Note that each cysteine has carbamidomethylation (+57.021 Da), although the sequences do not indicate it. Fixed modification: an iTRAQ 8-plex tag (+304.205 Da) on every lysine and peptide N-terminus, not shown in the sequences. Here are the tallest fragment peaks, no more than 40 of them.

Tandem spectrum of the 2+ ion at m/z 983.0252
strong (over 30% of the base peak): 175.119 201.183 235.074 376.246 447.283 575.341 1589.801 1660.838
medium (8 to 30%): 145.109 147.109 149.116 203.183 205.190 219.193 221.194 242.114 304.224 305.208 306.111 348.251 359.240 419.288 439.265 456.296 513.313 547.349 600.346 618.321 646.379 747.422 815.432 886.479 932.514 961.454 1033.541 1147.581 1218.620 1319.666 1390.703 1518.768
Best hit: AAQATANFASQSGPLAR
Confidence: very strong
Formula: C77[13C]7H137N26[15N]O27; Matched intensity: 65%; Backbone bonds with an ion: 14 of 16; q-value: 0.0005; From protein: DUF1995 domain-containing protein (PTTT1_LOCUS47122, A0A8J9SE45); Neutral mass: 1964.036 Da; Residues the ladder does not order: S10-Q11, L15-A16
Ions assigned: {"y1": 175.119, "int(SGP)": 242.114, "a1": 348.251, "y3": 359.240, "b1": 376.246, "a2": 419.288, "y4-NH3": 439.265, "b2": 447.283, "y4": 456.296, "y5": 513.313, "a3": 547.349, "b3": 575.341, "y6": 600.346, "b4": 646.379, "b5": 747.422, "y8": 815.432, "y9": 886.479, "b7": 932.514, "y10": 1033.541, "y11": 1147.581, "y12": 1218.620, "y13": 1319.666, "y14": 1390.703, "y15": 1518.768, "y16": 1589.801}

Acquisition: Sample: Phaeodactylum tricornutum. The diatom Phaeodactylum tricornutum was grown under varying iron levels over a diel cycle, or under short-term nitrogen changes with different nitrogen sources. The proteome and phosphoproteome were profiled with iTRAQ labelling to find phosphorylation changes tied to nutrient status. Sample details: material: cells. Protein digestion was performed with trypsin. Data were collected on LTQ Orbitrap Velos.